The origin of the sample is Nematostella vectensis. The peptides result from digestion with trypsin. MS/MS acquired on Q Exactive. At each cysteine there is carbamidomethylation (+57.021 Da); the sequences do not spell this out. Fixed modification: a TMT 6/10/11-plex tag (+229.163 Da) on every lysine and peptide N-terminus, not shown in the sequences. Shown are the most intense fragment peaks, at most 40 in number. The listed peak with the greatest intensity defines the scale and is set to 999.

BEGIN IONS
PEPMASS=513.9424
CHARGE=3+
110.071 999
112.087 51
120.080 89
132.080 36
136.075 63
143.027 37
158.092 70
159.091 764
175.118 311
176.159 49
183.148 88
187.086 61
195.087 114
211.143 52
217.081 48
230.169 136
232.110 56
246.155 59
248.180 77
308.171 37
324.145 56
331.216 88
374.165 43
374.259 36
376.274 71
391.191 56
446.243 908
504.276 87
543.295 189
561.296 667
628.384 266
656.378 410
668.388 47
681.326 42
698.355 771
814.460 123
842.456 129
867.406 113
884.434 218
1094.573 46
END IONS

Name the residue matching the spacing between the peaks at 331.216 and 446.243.
Subtraction gives 115.027, which matches the residue mass of aspartate (D) (115.027).

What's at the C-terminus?
The residue is arginine (R).

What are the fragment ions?
175.118: y1
391.191: y3
504.276: y4
561.296: y5
698.355: y6
884.434: y7
1094.573: y9
331.216: b1
446.243: b2
543.295: b3
656.378: b4
842.456: b5
158.092: y1-NH3
374.165: y3-NH3
681.326: y6-NH3
867.406: y7-NH3
628.384: a4
814.460: a5
183.148: internal-PL-CO
195.087: internal-HG
211.143: internal-PL
217.081: internal-SE
308.171: internal-HGL
324.145: internal-WH
110.071: imm(H)
112.087: imm(R-NH3)
159.091: imm(W)
230.169: intact tag

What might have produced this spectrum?
TDPLWHGLSER (99%)

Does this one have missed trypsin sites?
No site was missed.